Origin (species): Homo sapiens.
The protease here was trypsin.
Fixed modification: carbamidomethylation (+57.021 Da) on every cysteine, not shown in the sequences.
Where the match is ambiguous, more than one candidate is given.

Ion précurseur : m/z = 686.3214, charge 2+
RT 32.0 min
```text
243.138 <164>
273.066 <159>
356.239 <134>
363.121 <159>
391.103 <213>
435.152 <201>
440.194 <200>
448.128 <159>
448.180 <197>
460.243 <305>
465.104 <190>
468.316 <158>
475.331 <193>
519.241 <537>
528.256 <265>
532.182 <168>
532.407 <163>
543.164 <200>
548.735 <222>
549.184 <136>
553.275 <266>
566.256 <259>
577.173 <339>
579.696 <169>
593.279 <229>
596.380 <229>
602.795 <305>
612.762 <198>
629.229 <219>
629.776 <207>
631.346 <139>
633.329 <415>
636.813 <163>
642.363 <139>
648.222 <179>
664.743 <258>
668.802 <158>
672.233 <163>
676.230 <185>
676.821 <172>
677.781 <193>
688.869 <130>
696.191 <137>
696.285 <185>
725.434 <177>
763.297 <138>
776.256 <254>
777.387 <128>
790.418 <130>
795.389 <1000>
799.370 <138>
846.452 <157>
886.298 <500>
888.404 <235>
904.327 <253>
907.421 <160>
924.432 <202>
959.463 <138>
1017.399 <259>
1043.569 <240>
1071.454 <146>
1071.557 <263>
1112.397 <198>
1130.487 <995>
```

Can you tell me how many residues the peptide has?
Its length is 10 residues.

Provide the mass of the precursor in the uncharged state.
Using (m/z − 1.00728) × 2, the mass is 1370.628 Da.

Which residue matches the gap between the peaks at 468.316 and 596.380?
The distance between the peaks is 128.064, which fits the residue mass of glutamine (Q), 128.059.

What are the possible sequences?
LQLLQEDY(+79.97)NR
Chance of being right: 99%

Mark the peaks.
b4 = 468.316, y3 = 532.182, b5 = 596.380, y9(2+) = 629.776, y5 = 776.256, y6-H2O = 886.298, y6 = 904.327, y7 = 1017.399, y8 = 1130.487

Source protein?
Rho guanine nucleotide exchange factor 12 (ARHGEF12, Q9NZN5), residues 220 to 229.

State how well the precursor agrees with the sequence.
Computed m/z 686.3188, giving +3.7 ppm error.

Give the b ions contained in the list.
b4 and b5.